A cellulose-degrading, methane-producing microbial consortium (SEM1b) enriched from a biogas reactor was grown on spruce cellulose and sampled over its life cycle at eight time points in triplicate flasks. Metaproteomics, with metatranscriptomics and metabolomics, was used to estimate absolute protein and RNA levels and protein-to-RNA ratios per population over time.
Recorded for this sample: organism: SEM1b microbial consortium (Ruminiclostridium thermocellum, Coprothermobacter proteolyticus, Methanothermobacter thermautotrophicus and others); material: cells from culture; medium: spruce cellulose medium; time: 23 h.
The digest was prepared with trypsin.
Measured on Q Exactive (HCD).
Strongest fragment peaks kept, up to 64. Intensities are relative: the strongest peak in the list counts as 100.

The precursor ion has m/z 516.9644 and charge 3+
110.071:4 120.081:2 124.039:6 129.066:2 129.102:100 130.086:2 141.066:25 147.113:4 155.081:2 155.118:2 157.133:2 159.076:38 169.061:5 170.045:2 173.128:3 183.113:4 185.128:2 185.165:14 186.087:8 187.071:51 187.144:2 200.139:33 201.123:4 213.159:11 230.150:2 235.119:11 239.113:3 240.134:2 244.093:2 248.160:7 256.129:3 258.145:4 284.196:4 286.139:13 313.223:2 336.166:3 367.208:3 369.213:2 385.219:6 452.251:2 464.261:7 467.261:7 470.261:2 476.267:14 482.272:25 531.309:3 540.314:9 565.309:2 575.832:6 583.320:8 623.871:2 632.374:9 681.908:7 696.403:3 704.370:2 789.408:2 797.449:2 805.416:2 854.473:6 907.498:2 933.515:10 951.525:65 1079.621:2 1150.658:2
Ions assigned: y1 (147.113), y2 (248.160), y3 (385.219), y4 (482.272), y5 (583.320), y6 (696.403), y7 (797.449), y8 (854.473), y9 (951.525), y9^2 (476.267), y10 (1079.621), y10^2 (540.314), y11 (1150.658), y11^2 (575.832), y12^2 (632.374), y13^2 (681.908), b2 (187.071), b3 (286.139), b5 (470.261), y1-H2O (129.102), y1-NH3 (130.086), y2-H2O (230.150), y3-H2O (367.208), y4-H2O (464.261), y5-H2O (565.309), y9-H2O (933.515), y9-H2O^2 (467.261), y10-H2O^2 (531.309), b2-H2O (169.061), b2-NH3 (170.045), b5-H2O (452.251), a2 (159.076), a3 (258.145), internal-PG (155.081), internal-LA-CO (157.133), internal-LA (185.128), internal-VL-CO (185.165), internal-AK (200.139), internal-VL (213.159), internal-PH (235.119), internal-HT (239.113), internal-PGT (256.129), internal-VLA (284.196), internal-LAK (313.223), internal-TPH (336.166), internal-PGTI (369.213), imm. H (110.071)
What it could be: {"GQ[Deamidated]VLAKPGTITPHTK": 0.95}
Mods: deamidation on Q2; Molecular formula: C69H117N19O21; Calculated mass: 1547.8671 Da; Mass error: +2.7 ppm; Bonds covered: 13 of 14; Taxon: Tepidimicrobium xylanilyticum; Precursor neutral mass: 1547.871 Da; Stretches of unproven order: G1-Q2